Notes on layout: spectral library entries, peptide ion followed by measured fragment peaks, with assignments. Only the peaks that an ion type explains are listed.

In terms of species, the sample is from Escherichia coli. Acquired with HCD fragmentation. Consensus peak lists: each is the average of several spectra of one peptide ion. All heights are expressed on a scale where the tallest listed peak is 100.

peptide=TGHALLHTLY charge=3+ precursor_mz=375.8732
86.0970, 100.0 (imm(L/I)) | 136.0757, 88.3 (imm(Y)) | 110.0716, 50.6 (imm(H)) | 182.0812, 28.2 (y1)
365.7031, 12.9 (b7(2+)) | 407.2217, 12.7 (b8-H2O(2+)) | 593.3404, 9.2 (b6) | 195.0878, 6.9 (GH internal)
296.1350, 6.7 (b3) | 480.2558, 5.5 (b5) | 416.2268, 5.4 (b8(2+)) | 356.6981, 4.8 (b7-H2O(2+))
251.1501, 4.5 (LH internal)
Reliability: confident, 99%

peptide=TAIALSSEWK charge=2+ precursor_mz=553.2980
820.4151, 100.0 (y7) | 173.0909, 63.5 (b2) | 145.0961, 58.5 (a2) | 749.3779, 57.1 (y6)
933.4965, 49.7 (y8) | 636.2954, 39.5 (y5) | 129.1014, 31.0 (y1-H2O) | 147.1119, 28.5 (y1)
333.1901, 28.1 (y2) | 286.1744, 28.0 (b3) | 173.1276, 20.0 (LS-CO internal) | 201.1223, 18.2 (LS internal)
130.0857, 15.8 (y1-NH3) | 357.2117, 14.3 (b4) | 549.2658, 12.0 (y4) | 159.0909, 12.0 (imm(W))
268.1645, 8.5 (b3-H2O)
Reliability: confident, 99%

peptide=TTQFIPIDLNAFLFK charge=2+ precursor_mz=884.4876
1177.6646, 100.0 (y10) | 230.1132, 86.7 (TQ internal) | 478.2303, 42.2 (b4) | 331.1618, 30.1 (b3)
313.1510, 28.7 (b3-H2O) | 185.0923, 17.7 (b2-H2O) | 276.1340, 15.1 (QF internal) | 129.1025, 12.9 (y1-H2O)
326.1708, 12.8 (PID internal) | 450.2345, 12.5 (a4) | 414.1924, 12.0 (DLNA internal) | 147.1133, 10.1 (y1)
624.3364, 9.9 (PIDLNA internal) | 212.1033, 9.4 (TQ-H2O internal) | 460.2229, 9.1 (b4-H2O) | 389.2174, 9.0 (QFI internal)
248.1387, 8.9 (QF-CO internal) | 130.0868, 8.3 (y1-NH3) | 852.4982, 8.0 (y7) | 554.3365, 7.9 (y4)
1290.7472, 7.6 (y11) | 739.4100, 7.1 (y6) | 553.2951, 6.9 (PIDLN internal) | 203.1029, 5.9 (b2)
294.1811, 5.9 (y2)
Reliability: confident, 99%

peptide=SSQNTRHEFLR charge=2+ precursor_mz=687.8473
679.3352, 100.0 (p-NH3(2+)) | 175.1187, 88.9 (y1) | 678.8401, 39.9 (p-H2O(2+)) | 435.2711, 37.4 (y3)
701.3715, 28.8 (y5) | 1200.5741, 25.3 (b10) | 940.4209, 24.6 (b8) | 544.2481, 19.7 (b9(2+))
101.0713, 16.6 (imm(Q)) | 1172.5779, 15.6 (a10) | 674.3197, 13.8 (b6) | 600.7926, 12.5 (b10(2+))
470.7134, 12.4 (b8(2+)) | 1055.5352, 8.9 (y8-NH3) | 1087.4882, 8.2 (b9) | 564.3128, 8.1 (y4)
112.0871, 7.1 (imm(R-NH3)) | 158.0921, 7.0 (y1-NH3) | 811.3799, 6.7 (b7) | 528.2722, 6.7 (y8-NH3(2+))
157.1082, 6.2 (y1-H2O) | 288.2026, 5.8 (y2) | 840.4456, 5.7 (y6-NH3) | 271.1759, 4.9 (y2-NH3)
635.8171, 4.6 (y10-NH3(2+))
Reliability: confident, 99%